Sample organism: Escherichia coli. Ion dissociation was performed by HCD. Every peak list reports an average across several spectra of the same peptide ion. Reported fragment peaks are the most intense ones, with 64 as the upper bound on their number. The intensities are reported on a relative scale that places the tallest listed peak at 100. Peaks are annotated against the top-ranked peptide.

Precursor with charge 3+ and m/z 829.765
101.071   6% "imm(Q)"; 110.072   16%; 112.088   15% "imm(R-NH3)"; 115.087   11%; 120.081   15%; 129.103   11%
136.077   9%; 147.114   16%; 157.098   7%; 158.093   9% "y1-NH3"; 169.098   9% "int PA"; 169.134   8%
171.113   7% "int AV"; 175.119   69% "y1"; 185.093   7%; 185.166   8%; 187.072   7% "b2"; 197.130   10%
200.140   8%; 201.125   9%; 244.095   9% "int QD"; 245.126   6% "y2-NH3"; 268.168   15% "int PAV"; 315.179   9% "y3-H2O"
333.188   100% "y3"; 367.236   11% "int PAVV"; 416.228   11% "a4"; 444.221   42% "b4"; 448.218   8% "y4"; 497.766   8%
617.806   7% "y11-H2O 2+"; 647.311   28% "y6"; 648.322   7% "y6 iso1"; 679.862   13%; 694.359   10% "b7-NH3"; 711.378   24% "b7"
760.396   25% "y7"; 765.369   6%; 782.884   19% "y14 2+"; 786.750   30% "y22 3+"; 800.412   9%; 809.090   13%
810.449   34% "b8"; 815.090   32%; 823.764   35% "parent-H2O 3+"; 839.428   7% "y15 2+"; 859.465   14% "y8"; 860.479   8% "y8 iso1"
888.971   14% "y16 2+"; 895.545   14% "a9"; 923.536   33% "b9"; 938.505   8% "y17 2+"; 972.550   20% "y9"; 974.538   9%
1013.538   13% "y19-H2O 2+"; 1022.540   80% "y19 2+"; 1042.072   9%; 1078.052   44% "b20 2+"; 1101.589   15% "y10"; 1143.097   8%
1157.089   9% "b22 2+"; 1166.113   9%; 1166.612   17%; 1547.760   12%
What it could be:
1. EGTRPAVVIPTNEELVIAQDASR + a sodium ion in place of a proton (+21.982 Da) (site open) (firm, 99%)
Protein: Acetate kinase (ackA, P0A6A3) | Position in protein: 375-397